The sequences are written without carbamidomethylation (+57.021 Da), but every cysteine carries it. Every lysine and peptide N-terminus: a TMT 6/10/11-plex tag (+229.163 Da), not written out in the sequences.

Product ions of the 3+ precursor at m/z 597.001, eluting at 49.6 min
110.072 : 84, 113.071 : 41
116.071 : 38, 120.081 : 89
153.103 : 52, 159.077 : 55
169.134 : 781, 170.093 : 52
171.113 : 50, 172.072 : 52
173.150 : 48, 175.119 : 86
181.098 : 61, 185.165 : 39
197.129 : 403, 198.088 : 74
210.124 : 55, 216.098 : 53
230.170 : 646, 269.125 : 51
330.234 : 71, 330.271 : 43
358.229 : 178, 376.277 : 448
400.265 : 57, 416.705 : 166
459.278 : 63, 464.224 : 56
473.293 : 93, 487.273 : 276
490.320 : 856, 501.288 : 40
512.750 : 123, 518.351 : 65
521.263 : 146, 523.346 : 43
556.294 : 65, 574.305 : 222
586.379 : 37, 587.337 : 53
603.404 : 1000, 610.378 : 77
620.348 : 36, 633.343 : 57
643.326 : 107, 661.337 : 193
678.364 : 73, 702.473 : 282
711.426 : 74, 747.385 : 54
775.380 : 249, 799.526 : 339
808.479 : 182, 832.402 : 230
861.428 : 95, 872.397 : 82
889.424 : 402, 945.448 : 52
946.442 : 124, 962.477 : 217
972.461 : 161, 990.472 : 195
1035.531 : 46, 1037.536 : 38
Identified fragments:
376.277: y1 +K
490.320: y2 +N
603.404: y3 +I
702.473: y4 +V
799.526: y5 +P
400.265: y5++
358.229: b1 +Q
487.273: b2 +E
574.305: b3 +S
661.337: b4 +S
775.380: b5 +N
832.402: b6 +G
889.424: b7 +G
990.472: b8 +T
473.293: y2-NH3
586.379: y3-NH3
556.294: b3-H2O
643.326: b4-H2O
872.397: b7-NH3
972.461: b8-H2O
330.234: a1
459.278: a2
633.343: a4
747.385: a5
861.428: a7
962.477: a8
159.077: GT internal
169.134: PV-CO internal
172.072: NG internal
197.129: PV internal
198.088: GGT-H2O internal
216.098: GGT internal
230.170: tag ion
Assignment: QESSNGGTPVINK - high, 99%
Explained intensity: 79%
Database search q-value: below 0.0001
Precursor neutral mass: 1787.981 Da

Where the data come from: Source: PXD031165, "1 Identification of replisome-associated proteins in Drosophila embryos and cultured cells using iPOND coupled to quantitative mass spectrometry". Species: Drosophila melanogaster. Sample conditions: extract: iPOND streptavidin pull-down of EdU-labelled nascent chromatin; multiplexed conditions: EdU pulse and thymidine chase replicates. The enzyme used for digestion was trypsin. Fragmentation type: HCD.